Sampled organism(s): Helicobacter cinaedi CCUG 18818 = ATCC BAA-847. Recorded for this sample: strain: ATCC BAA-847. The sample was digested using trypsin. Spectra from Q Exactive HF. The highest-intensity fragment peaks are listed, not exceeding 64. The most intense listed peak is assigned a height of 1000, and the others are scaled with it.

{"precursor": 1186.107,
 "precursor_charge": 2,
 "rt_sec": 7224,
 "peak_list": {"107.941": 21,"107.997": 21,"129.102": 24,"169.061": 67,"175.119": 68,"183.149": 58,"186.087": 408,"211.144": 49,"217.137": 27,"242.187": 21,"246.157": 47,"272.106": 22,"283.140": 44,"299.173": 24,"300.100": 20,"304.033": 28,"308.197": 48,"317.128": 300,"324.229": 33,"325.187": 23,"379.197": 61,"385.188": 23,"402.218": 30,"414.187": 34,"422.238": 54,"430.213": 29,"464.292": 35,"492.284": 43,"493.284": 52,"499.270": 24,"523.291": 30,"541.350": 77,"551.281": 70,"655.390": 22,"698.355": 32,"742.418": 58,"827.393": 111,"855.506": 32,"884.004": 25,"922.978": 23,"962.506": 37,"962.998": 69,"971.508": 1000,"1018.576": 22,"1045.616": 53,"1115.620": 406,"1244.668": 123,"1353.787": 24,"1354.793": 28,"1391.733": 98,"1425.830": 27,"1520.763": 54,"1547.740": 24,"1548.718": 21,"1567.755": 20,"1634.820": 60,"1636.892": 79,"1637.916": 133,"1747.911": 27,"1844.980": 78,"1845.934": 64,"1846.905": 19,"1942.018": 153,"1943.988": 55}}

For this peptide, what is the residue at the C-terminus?
R, arginine.

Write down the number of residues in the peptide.
Its length is 21 residues.

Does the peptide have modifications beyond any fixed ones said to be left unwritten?
No, nothing to report.

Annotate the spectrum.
[(175.12, "y1 +R"), (246.16, "y2 +A"), (541.35, "y5 +PVV"), (655.39, "y6 +N"), (742.42, "y7 +S"), (855.51, "y8 +L"), (1018.58, "y9 +Y"), (1115.62, "y10 +P"), (1244.67, "y11 +E"), (1391.73, "y12 +F"), (1520.76, "y13 +E"), (1634.82, "y14 +N"), (1747.91, "y15 +L"), (1844.98, "y16 +P"), (922.98, "y16^2"), (1942.02, "y17 +P"), (971.51, "y17^2"), (186.09, "b2 +GQ"), (317.13, "b3 +M"), (430.21, "b4 +L"), (962.51, "y17-H2O^2"), (963.00, "y17-NH3^2"), (169.06, "b2-NH3"), (300.10, "b3-NH3"), (402.22, "a4"), (183.15, "int(LP-CO)"), (211.14, "int(LP)"), (308.20, "int(LPP)"), (325.19, "int(PLN)"), (422.24, "int(PPLN)"), (551.28, "int(PPLNE)"), (698.36, "int(PPLNEF)")]

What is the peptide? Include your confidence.
GQMLPPLNEFEPYLSNPVVAR
Confidence in the match: confident, 99%
Runners-up: -